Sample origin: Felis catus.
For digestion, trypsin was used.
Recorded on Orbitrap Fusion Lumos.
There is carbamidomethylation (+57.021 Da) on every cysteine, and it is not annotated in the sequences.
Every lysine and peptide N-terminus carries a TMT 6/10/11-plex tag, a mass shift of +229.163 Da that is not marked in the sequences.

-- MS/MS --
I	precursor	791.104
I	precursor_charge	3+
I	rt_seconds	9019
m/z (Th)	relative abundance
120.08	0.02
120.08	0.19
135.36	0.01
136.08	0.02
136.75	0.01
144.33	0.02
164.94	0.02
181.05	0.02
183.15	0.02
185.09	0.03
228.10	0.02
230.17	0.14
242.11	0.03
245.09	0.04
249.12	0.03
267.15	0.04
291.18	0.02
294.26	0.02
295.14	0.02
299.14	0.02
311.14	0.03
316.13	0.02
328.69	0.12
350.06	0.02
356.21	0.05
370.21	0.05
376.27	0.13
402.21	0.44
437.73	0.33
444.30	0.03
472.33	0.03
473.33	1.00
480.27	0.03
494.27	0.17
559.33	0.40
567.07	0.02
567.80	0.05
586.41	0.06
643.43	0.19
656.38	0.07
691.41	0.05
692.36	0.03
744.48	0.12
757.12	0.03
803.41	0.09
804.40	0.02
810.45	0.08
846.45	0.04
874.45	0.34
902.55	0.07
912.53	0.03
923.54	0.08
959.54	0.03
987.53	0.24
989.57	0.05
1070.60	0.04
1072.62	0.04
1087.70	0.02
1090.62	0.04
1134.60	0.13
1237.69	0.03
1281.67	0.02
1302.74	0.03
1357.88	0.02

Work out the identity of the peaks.
ion	m/z
y1	376.27
y2	473.33
y3	586.41
y4	643.43
y5	744.48
y7	902.55
y8	989.57
y9	1090.62
y10	1237.69
b2	444.30
b3	559.33
b4	656.38
b5	803.41
b6	874.45
b7	987.53
b8	1134.60
b9	1281.67
y9-H2O	1072.62
b6-CH4SO	810.45
b7-CH4SO	923.54
b8-CH4SO	1070.60
a6	846.45
a7	959.54
int. PM[Oxidation]	245.09
int. FT	249.12
int. FF-CO	267.15
int. FF	295.14
int. PM[Oxidation]A	316.13
immonium F	120.08
whole tag	230.17

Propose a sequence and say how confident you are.
TLDPM[Oxidation]AIFFTSGTTGLPK - 99%